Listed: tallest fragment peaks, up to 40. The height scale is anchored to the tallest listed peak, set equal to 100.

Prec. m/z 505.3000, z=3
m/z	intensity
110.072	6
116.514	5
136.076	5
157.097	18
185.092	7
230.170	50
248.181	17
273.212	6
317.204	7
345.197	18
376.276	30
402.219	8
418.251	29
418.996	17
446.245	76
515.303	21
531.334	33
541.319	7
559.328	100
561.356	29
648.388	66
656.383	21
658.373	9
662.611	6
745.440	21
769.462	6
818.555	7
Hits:
1. (+229.16)-DTIPIPSGGAK(+229.16) - 0.99
Calculated monoisotopic mass: 1512.8917 Da
Mass error: -9.0 ppm
Cleavages seen: 8 of 10
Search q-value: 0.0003
Protein: phosphoenolpyruvate carboxykinase (GTP) (pck2, Q6P3H6)
Protein positions: 109-119
Stretches of unproven order: G8-A10
Matched peaks:
mz,ion
157.097,internal PS-28
185.092,internal PS
230.170,whole tag
317.204,a1
345.197,b1
376.276,y1
418.251,a2
446.245,b2
531.334,a3
541.319,b3-18
559.328,b3
561.356,y4
648.388,y5
656.383,b4
745.440,y6
769.462,b5

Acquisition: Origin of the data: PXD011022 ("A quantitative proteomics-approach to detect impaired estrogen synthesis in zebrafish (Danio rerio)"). Sampled organism(s): Danio rerio. Sample details: material: liver; time: 21 days exposure. Proteolysis was carried out with trypsin. Instrument for these spectra: Q Exactive.